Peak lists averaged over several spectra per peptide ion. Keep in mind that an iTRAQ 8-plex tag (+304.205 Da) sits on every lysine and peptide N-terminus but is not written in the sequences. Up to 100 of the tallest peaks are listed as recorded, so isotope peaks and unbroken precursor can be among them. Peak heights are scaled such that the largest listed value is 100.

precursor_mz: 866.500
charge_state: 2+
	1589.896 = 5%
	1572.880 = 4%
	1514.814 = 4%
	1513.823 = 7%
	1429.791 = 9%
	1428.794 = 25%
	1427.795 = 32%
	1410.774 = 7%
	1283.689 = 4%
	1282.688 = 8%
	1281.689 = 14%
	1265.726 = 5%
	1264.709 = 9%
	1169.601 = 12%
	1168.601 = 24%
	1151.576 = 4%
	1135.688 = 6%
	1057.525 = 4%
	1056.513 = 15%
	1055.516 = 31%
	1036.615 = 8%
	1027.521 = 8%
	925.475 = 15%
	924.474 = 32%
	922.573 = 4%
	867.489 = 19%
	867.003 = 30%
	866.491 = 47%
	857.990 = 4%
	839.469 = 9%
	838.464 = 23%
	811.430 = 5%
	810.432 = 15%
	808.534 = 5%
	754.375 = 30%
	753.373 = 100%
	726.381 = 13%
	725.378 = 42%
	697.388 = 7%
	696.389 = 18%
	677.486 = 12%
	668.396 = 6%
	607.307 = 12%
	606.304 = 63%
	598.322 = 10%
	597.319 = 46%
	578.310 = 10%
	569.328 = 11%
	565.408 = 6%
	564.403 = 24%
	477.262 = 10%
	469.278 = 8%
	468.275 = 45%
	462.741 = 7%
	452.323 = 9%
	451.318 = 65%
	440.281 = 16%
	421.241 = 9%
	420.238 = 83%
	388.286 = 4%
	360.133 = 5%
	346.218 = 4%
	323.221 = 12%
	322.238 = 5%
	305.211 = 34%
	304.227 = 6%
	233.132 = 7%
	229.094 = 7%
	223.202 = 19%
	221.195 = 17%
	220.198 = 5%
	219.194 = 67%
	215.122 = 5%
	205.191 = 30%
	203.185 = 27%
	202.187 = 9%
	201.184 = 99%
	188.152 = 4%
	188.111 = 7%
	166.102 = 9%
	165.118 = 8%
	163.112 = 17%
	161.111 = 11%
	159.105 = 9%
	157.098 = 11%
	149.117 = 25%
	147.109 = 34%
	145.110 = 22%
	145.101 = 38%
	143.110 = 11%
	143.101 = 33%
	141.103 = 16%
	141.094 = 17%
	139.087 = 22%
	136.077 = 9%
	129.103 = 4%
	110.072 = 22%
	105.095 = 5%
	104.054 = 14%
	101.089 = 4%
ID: YEVNNMLLK
Est. probability: 0.99
Modifications: only the fixed ones
Theoretical neutral mass: 1730.9851 Da
From protein: CTP synthase (pyrG, P0A7E5)
Location: 471-479
Residues whose order the peaks leave open: none
Peak annotations:
m/z 104.054: imm M
m/z 136.077: imm Y
m/z 305.211: tag ion
m/z 360.133: NNM internal
m/z 440.281: a1
m/z 451.318: y1
m/z 452.323: y1 iso1
m/z 468.275: b1
m/z 469.278: b1 iso1
m/z 564.403: y2
m/z 565.408: y2 iso1
m/z 569.328: a2
m/z 597.319: b2
m/z 598.322: b2 iso1
m/z 668.396: a3
m/z 677.486: y3
m/z 696.389: b3
m/z 697.388: b3 iso1
m/z 808.534: y4
m/z 810.432: b4
m/z 811.430: b4 iso1
m/z 857.990: precursor-NH3++
m/z 866.491: precursor++
m/z 867.003: precursor++ iso1
m/z 922.573: y5
m/z 924.474: b5
m/z 925.475: b5 iso1
m/z 1027.521: a6
m/z 1036.615: y6
m/z 1055.516: b6
m/z 1056.513: b6 iso1
m/z 1057.525: b6 iso2
m/z 1135.688: y7
m/z 1151.576: b7-NH3
m/z 1168.601: b7
m/z 1169.601: b7 iso1
m/z 1281.689: b8
m/z 1282.688: b8 iso1
m/z 1283.689: b8 iso2

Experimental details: In terms of species, the sample is from Escherichia coli. Peptide fragmentation: HCD.